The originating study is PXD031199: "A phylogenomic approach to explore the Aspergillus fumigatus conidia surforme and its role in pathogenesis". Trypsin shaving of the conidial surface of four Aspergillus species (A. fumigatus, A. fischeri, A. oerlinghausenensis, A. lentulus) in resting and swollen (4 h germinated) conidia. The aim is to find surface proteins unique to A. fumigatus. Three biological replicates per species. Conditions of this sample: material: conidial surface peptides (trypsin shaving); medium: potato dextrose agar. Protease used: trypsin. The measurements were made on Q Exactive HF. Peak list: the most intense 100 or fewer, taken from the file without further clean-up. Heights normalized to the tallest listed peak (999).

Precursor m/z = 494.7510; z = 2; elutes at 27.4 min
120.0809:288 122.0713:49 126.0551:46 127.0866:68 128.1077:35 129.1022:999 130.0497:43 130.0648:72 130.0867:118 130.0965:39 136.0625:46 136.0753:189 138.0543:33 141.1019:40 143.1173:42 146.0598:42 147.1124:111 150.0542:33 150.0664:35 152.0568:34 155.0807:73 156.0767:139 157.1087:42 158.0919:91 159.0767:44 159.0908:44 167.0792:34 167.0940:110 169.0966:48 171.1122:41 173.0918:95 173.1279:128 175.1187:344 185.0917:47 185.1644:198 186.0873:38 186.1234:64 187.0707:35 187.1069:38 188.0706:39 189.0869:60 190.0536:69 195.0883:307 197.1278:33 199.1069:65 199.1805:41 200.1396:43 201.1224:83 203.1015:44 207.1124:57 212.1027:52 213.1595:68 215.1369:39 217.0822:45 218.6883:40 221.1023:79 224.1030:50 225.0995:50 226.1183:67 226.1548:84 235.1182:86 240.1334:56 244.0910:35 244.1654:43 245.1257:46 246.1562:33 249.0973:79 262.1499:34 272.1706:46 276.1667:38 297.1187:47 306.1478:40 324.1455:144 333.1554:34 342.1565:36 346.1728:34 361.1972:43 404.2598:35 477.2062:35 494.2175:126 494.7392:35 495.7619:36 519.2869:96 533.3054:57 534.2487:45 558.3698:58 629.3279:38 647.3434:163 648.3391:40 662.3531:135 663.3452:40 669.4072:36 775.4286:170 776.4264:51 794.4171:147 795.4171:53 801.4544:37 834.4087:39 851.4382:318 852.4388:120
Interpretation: HGFQGVTSR, 99%
Elemental formula: C42H65N15O13 | Monoisotopic mass: 987.4886 Da | Mass error: -1.2 ppm | Explained intensity: 30% | Cleavages seen: 6 of 8 | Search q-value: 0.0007 | Observed mass: 987.487 Da | Specificity: one end was not made by the enzyme
Peak labels: 175.1187 y(1), 262.1499 y(2), 519.2869 y(5), 647.3434 y(6), 794.4171 y(7), 851.4382 y(8), 195.0883 b(2), 342.1565 b(3), 157.1087 y(1)-H2O, 158.0919 y(1)-NH3, 245.1257 y(2)-NH3, 346.1728 y(3)-NH3, 629.3279 y(6)-H2O, 834.4087 y(8)-NH3, 324.1455 b(3)-H2O, 167.0940 a(2), 333.1554 internal GFQ, 120.0809 Imm-F, 795.4171 y(7) iso1, 852.4388 y(8) iso1